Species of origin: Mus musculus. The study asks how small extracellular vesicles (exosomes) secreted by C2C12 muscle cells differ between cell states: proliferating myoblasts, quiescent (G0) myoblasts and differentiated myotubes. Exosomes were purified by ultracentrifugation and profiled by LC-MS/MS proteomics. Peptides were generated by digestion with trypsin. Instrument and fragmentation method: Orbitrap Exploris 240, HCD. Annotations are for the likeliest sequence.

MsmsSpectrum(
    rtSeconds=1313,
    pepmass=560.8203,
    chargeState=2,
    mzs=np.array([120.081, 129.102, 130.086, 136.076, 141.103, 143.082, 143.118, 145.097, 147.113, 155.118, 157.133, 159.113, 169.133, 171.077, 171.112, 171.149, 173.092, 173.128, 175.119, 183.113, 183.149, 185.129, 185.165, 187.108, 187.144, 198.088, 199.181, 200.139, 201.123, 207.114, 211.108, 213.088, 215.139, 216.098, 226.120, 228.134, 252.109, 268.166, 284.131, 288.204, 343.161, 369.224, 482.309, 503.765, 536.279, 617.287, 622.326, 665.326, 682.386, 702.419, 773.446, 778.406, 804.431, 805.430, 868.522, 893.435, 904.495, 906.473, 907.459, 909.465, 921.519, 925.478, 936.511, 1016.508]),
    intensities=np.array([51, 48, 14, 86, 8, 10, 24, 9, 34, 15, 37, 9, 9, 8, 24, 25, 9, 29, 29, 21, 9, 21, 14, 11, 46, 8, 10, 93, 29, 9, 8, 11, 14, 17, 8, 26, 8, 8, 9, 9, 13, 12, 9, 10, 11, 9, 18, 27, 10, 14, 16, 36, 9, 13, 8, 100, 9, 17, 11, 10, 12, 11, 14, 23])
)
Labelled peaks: 129.10 is y1-H2O; 130.09 is y1-NH3; 136.08 is imm(Y); 147.11 is y1; 157.13 is a2; 185.13 is b2; 200.14 is y2-H2O; 201.12 is y2-NH3; 702.42 is y7; 773.45 is y8; 936.51 is y9
Possible sequences:
1) ALYATLQAAAK (90%)
Modifications: none
Elemental formula: C51H85N13O15
Calculated mass: 1119.6288 Da
Bonds covered: 4 of 10
Observed mass: 1119.626 Da